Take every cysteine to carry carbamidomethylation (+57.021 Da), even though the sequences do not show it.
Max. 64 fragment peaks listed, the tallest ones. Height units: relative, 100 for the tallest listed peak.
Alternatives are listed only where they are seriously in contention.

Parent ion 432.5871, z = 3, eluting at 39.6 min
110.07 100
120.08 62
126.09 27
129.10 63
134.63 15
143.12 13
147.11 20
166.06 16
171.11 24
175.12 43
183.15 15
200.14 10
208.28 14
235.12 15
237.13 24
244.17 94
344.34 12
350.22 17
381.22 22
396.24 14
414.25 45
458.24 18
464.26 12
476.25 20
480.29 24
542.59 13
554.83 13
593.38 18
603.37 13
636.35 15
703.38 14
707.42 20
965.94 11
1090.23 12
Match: [Acetyl]-KFGTINIVHPK
Estimated probability: 90%
Modified residues: acetylation on the N-terminus | Molecular formula: C61H98N16O15 | Theoretical neutral mass: 1294.7398 Da | Matched intensity: 67% | Source protein: Phosphoserine aminotransferase (PSAT1, Q9Y617) | Protein positions: 117-127 | Precursor neutral mass: 1294.739 Da | Order taken from the database: F2-T4
Matched peaks: 110.07 imm H; 120.08 imm F; 129.10 y1-H2O; 143.12 a1; 147.11 y1; 171.11 b1; 235.12 int. HP; 237.13 int. VH; 244.17 y2; 350.22 int. IVH; 381.22 y3; 458.24 b4-H2O; 464.26 int. NIVH; 476.25 b4; 480.29 y4; 593.38 y5; 703.38 b6; 707.42 y6

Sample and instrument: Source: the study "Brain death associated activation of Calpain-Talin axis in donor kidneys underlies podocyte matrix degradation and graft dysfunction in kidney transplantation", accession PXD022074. Origin (species): Homo sapiens. The protease used was trypsin. Data acquired on Q Exactive HF.